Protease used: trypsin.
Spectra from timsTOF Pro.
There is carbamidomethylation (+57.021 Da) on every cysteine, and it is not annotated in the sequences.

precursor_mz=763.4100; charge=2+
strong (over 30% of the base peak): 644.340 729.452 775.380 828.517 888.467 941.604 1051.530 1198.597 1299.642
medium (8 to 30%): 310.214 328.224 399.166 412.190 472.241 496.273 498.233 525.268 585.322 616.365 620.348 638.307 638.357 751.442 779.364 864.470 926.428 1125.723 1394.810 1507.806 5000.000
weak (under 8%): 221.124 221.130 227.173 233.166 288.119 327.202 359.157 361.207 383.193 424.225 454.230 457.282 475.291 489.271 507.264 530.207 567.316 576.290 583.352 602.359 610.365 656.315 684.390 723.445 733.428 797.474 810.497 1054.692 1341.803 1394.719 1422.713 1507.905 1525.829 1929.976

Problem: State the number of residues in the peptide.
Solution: It contains 12 residues.

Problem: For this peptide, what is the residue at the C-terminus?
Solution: Lysine (K).

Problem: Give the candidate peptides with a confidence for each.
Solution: LLTFYLMPWDVK [very high]

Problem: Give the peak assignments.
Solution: 227.17 is b2; 310.21 is b3-H2O; 328.22 is b3; 361.21 is y3; 399.17 is internal PWD; 412.19 is internal TFY; 424.23 is internal FYL; 457.28 is b4-H2O; 475.29 is b4; 498.23 is internal PWDV; 525.27 is internal LTFY; 530.21 is internal MPWD; 620.35 is b5-H2O; 638.36 is b5; 644.34 is y5; 723.45 is a6; 733.43 is b6-H2O; 751.44 is b6; 775.38 is y6; 864.47 is b7-H2O; 888.47 is y7; 1051.53 is y8; 1198.60 is y9; 1299.64 is y10; 1394.72 is y11-H2O
Probably co-isolated: IASEALLVLQELVK/2 at m/z 763.46, with 472.24 is b5; 585.32 is b6; 616.37 is y5; 729.45 is y6; 797.47 is b8; 828.52 is y7; 941.60 is y8; 1054.69 is y9; 1125.72 is y10; 1341.80 is y12